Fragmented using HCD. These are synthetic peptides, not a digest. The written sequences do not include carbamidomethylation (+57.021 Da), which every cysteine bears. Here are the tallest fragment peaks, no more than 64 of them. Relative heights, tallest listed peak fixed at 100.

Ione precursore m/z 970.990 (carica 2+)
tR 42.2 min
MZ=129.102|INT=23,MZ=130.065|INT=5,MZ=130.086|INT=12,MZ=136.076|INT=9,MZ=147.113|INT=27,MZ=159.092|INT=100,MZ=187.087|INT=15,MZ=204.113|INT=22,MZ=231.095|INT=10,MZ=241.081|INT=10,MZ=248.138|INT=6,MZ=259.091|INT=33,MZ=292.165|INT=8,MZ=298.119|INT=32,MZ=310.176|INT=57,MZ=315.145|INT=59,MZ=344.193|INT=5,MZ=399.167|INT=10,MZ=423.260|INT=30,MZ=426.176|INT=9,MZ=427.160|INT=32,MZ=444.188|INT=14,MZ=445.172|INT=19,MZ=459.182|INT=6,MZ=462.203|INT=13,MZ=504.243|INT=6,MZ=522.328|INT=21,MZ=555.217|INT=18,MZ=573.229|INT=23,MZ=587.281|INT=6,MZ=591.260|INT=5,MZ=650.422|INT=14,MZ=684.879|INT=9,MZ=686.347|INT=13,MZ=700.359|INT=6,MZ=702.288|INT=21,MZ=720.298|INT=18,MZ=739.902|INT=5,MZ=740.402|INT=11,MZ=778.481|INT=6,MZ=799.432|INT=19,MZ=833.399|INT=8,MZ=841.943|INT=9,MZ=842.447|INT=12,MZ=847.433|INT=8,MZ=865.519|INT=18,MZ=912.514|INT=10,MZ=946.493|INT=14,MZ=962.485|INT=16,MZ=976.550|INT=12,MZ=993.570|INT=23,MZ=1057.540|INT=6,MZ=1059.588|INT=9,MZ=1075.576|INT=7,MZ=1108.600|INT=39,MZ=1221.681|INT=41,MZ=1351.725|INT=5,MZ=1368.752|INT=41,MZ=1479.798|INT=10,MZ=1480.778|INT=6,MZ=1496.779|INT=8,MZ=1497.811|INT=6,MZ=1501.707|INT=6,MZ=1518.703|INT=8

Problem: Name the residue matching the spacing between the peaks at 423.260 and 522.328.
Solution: The residue mass of valine (V) is 99.068, which matches the gap of 99.068.

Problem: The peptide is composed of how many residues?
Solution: Residue count: 15.

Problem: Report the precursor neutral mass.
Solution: 1939.965 Da, obtained as 2 × (m/z − 1.00728).

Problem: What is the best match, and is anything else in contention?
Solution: EEWQFLDQSQKVLYK
Probability correct: 99%

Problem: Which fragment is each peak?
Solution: 147.113 -> y1 | 310.176 -> y2 | 423.260 -> y3 | 522.328 -> y4 | 650.422 -> y5 | 778.481 -> y6 | 865.519 -> y7 | 993.570 -> y8 | 1108.600 -> y9 | 1221.681 -> y10 | 1368.752 -> y11 | 684.879 -> y11^2 | 841.943 -> y13^2 | 259.091 -> b2 | 445.172 -> b3 | 573.229 -> b4 | 720.298 -> b5 | 129.102 -> y1-18 | 130.086 -> y1-17 | 292.165 -> y2-18 | 976.550 -> y8-17 | 1351.725 -> y11-17 | 739.902 -> y12-18^2 | 241.081 -> b2-18 | 427.160 -> b3-18 | 555.217 -> b4-18 | 702.288 -> b5-18 | 231.095 -> a2 | 962.485 -> precursor-17^2 | 315.145 -> internal WQ | 344.193 -> internal SQK | 426.176 -> internal EWQ-18 | 444.188 -> internal EWQ | 459.182 -> internal DQSQ | 504.243 -> internal QFLD | 136.076 -> imm. Y | 159.092 -> imm. W | 842.447 -> y13^2 iso1

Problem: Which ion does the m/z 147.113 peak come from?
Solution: For m/z 147.113, the assignment is y1: the last residue (K), charge 1+.

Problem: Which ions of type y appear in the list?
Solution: y1, y2, y3, y4, y5, y6, y7, y8, y9, y10, y11 and y13.

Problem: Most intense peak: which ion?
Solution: m/z 159.092 corresponds to imm. W, i.e. the immonium ion of tryptophan.